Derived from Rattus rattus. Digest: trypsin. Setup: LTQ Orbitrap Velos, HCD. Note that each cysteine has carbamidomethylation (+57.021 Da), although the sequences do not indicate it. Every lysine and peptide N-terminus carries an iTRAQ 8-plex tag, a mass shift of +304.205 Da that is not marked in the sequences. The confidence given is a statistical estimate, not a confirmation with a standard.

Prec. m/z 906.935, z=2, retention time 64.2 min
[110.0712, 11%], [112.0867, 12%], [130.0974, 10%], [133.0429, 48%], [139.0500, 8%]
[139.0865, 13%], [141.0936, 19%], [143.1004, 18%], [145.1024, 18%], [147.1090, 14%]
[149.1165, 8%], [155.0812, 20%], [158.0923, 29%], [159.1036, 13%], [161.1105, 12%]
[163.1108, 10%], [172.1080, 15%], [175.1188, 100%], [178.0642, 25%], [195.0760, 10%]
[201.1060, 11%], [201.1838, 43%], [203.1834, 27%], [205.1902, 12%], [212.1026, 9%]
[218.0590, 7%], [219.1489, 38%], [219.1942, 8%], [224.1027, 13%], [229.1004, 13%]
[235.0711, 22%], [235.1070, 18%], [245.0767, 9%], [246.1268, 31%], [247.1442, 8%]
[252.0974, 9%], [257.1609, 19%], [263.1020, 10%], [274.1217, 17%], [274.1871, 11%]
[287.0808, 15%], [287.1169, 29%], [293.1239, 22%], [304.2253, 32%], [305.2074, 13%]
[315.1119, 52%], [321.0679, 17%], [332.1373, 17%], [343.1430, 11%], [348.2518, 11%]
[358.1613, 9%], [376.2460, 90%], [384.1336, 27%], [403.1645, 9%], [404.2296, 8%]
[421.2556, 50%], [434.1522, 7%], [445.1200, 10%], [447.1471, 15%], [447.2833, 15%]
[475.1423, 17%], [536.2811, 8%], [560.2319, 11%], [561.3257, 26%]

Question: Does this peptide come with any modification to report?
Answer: The answer is no.

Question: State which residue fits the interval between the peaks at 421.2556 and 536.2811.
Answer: The gap is 115.0255, which matches aspartate (D), residue mass 115.0269.

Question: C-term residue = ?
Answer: Residue: arginine (R).

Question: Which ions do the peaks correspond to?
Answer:
- 175.1188: y1 +R
- 274.1871: y2 +V
- 421.2556: y3 +F
- 536.2811: y4 +D
- 376.2460: b1 +A
- 447.2833: b2 +A
- 561.3257: b3 +N
- 158.0923: y1-17
- 257.1609: y2-17
- 404.2296: y3-17
- 348.2518: a1
- 315.1119: PGC internal
- 358.1613: LED internal
- 403.1645: CLE internal
- 434.1522: CCL internal
- 475.1423: PGCC internal
- 112.0867: immonium R-17
- 133.0429: immonium C(cam)
- 305.2074: whole tag

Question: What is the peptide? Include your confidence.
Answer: AANPGCCLEDFVR (prob. 99%)

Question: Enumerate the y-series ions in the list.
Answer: y1, y2, y3 and y4.

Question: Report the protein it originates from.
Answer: Rab3 GTPase-activating protein catalytic subunit (Fragments) (Rab3gap1, P69735, Rattus norvegicus), residues 482 to 494 (shared; other genes: 1).